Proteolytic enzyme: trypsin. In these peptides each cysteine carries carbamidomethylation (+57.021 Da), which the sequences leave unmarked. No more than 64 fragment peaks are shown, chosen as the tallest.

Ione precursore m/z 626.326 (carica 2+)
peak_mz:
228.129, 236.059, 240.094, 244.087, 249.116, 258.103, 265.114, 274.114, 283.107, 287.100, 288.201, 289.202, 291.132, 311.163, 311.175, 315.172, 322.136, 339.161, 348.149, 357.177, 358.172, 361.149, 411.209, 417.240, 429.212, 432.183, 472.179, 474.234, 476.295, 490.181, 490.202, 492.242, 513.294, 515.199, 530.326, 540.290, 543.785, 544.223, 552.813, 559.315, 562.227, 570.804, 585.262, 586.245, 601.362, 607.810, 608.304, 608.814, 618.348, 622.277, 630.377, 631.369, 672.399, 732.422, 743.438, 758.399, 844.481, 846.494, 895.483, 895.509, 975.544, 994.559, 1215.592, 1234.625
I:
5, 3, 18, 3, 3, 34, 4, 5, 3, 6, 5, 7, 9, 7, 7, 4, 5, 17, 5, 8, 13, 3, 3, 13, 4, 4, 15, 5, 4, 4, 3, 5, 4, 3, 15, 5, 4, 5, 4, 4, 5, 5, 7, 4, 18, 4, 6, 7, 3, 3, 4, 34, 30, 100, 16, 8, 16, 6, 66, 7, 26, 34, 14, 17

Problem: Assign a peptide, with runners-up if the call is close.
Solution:
  EQVYTTLELR | high

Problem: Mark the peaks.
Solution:
b2-H2O 240.09
b2 258.10
y2 288.20
b3-H2O 339.16
b3 357.18
y3 417.24
int. QVYT 492.24
y4-NH3 513.29
y4 530.33
y9-H2O++ 552.81
y5 631.37
y6 732.42
y7 895.48
y8 994.56

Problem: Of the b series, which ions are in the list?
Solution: b2 and b3.